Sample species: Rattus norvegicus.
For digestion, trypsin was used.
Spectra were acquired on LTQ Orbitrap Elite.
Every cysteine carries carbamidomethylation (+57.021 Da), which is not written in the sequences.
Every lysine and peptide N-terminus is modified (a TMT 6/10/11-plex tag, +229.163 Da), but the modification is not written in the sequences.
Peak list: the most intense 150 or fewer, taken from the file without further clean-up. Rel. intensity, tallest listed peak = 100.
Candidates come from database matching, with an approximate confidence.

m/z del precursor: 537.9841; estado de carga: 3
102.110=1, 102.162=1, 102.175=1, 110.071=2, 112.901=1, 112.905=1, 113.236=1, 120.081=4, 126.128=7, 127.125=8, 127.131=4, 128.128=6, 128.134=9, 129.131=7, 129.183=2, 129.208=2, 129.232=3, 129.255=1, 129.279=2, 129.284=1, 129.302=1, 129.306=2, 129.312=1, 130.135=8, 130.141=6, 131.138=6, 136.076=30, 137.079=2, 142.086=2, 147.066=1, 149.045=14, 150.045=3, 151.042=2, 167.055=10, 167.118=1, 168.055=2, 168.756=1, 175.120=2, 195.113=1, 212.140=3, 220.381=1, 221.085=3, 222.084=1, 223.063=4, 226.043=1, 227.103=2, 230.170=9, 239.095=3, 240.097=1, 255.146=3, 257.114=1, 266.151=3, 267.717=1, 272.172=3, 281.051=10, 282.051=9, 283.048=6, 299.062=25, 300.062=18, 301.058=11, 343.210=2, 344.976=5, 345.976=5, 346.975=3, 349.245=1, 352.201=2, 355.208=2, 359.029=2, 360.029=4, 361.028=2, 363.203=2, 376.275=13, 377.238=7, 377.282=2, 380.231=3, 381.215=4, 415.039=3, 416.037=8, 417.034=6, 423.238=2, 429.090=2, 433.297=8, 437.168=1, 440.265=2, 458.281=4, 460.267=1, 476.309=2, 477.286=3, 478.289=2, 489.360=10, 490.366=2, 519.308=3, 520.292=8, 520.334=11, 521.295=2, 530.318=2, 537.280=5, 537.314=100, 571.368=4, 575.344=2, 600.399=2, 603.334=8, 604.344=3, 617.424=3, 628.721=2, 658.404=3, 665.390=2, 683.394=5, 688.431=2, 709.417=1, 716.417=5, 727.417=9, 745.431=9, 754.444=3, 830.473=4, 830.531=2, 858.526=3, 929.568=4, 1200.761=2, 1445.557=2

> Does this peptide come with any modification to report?
No modifications to list.

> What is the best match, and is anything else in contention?
LDLSSLAYSGK (confidence 0.99)

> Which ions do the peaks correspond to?
  136.076 imm. Y
  376.275 y1
  520.334 y3
  745.431 b5
  128.134 reporter ion
  230.170 intact tag
  727.417 b5-18
  127.125 reporter ion
  130.135 reporter ion
  433.297 y2
  129.131 reporter ion
  126.128 reporter ion
  130.141 reporter ion
  131.138 reporter ion
  128.128 reporter ion
  683.394 y4
  458.281 b2
  571.368 b3
  127.131 reporter ion
  929.568 b7
  858.526 b6
  658.404 b4
  754.444 y5
  440.265 b2-18
  377.282 y1 13C
  137.079 imm. Y 13C
  665.390 y4-18

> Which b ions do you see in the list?
b2, b3, b4, b5, b6 and b7.

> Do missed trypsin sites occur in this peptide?
None.

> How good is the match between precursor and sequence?
Expected m/z 537.9834; deviation +1.2 ppm.

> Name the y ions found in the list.
y1, y2, y3, y4 and y5.